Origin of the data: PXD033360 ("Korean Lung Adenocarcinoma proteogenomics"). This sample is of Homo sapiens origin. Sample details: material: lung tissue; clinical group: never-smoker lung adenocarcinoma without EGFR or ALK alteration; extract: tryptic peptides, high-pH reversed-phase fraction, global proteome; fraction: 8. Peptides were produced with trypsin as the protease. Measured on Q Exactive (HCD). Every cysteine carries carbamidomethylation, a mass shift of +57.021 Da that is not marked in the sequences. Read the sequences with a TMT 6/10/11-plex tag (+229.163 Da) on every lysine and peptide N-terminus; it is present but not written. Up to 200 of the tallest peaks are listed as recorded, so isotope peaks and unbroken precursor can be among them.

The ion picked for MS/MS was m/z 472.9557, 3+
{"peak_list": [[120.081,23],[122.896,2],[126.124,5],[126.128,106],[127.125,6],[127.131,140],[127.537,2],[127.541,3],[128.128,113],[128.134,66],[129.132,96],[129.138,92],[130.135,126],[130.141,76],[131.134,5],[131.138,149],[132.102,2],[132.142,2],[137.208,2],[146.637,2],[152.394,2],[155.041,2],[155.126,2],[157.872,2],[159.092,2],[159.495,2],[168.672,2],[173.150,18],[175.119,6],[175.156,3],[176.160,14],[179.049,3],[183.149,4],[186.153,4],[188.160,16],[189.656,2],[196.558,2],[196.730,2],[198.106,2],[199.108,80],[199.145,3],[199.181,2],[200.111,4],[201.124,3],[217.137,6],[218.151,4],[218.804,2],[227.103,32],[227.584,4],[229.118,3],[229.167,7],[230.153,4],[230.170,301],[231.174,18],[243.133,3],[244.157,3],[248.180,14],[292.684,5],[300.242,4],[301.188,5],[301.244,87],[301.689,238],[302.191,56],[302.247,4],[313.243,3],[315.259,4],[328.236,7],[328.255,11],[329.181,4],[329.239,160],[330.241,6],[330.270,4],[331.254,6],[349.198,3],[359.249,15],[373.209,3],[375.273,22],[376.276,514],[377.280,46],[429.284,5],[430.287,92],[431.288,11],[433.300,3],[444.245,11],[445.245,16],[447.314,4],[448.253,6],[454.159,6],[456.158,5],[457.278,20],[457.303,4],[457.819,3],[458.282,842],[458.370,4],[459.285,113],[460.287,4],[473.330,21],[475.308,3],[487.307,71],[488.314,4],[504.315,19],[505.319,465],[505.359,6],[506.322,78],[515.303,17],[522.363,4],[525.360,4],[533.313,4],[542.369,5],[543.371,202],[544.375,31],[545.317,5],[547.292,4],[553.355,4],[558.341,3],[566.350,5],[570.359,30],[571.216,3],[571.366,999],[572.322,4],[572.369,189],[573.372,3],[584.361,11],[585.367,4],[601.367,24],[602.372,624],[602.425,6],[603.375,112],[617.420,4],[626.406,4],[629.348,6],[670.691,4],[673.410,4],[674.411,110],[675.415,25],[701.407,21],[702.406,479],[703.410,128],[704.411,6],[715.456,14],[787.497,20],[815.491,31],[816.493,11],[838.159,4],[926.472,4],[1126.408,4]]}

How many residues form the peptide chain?
Number of residues: 8.

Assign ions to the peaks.
reporter 126.124, reporter 126.128, reporter 127.125, reporter 127.131, reporter 128.128, reporter 128.134, reporter 129.132, reporter 129.138, reporter 130.135, reporter 130.141, reporter 131.134, reporter 131.138, reporter iso1 132.142, internal PE-CO 199.108, internal PE-CO iso1 200.111, internal PE 227.103, cleaved tag 230.170, cleaved tag iso1 231.174, internal EL 243.133, y2-H2O²⁺ 244.157, y3-H2O²⁺ 292.684, a1 301.244, y3²⁺ 301.689, y3²⁺ iso1 302.191, a1 iso1 302.247, b1 329.239, b1 iso1 330.241, y1-NH3 359.249, y1 376.276, y1 iso1 377.280, a2 430.287, a2 iso1 431.288, b2 458.282, b2 iso1 459.285, b2 iso2 460.287, y2-H2O 487.307, y2-H2O iso1 488.314, y2 505.319, y2 iso1 506.322, a3 543.371, a3 iso1 544.375, b3-H2O 553.355, b3 571.366, b3 iso1 572.369, b3 iso2 573.372, y3-H2O 584.361, y3-H2O iso1 585.367, y3 602.372, y3 iso1 603.375, a4 674.411, a4 iso1 675.415, b4 702.406, b4 iso1 703.410, b4 iso2 704.411, y4 715.456, a5 787.497, b5 815.491, b5 iso1 816.493

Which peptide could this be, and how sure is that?
VELMLPEK - very strong, 99%